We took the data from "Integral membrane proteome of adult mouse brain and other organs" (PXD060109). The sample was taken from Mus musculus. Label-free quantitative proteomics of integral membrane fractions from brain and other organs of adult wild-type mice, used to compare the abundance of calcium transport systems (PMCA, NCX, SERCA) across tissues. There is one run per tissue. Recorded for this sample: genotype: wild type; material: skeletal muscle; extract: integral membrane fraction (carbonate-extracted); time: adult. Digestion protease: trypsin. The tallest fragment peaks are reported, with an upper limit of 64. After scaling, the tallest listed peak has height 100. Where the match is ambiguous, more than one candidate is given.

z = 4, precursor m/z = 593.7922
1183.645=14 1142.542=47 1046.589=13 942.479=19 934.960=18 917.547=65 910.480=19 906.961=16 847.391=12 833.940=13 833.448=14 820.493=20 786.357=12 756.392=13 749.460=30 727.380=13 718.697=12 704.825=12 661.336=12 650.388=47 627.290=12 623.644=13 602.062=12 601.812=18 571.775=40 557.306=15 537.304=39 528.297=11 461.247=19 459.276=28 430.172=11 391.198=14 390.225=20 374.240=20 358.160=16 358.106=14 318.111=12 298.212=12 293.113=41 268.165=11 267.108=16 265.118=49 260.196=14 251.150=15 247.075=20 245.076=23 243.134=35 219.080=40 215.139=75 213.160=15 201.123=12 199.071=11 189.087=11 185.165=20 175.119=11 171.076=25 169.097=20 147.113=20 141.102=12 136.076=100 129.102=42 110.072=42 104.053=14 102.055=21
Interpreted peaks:
  147.113 y1+ +K
  260.196 y2+ +L
  374.240 y3+ +N
  537.304 y4+ +Y
  650.388 y5+ +L
  749.460 y6+ +V
  820.493 y7+ +A
  917.547 y8+ +P
  459.276 y8++
  1046.589 y9+ +E
  1183.645 y10+ +H
  833.448 y14++
  906.961 y15++ +M[+15.9949]
  942.479 y16++ +A
  243.134 b2+ +IE
  358.160 b3+ +D
  129.102 y1-H2O+
  910.480 y16-CH4SO++
  215.139 a2+
  141.102 int. PA-CO
  169.097 int. PA
  185.165 int. VL-CO
  213.160 int. VL
  219.080 int. AM[+15.9949]
  245.076 int. ED
  247.075 int. DM
  251.150 int. HL
  267.108 int. HE
  268.165 int. PAV
  318.111 int. DMA
  391.198 int. LYN
  102.055 imm. E
  104.053 imm. M
  110.072 imm. H
  136.076 imm. Y
Possible identities: {"IEDMAM[+15.9949]MTHLHEPAVLYNLK": "80%", "IEDMAMM[+15.9949]THLHEPAVLYNLK": "15%"}
Measured neutral mass: 2371.140 Da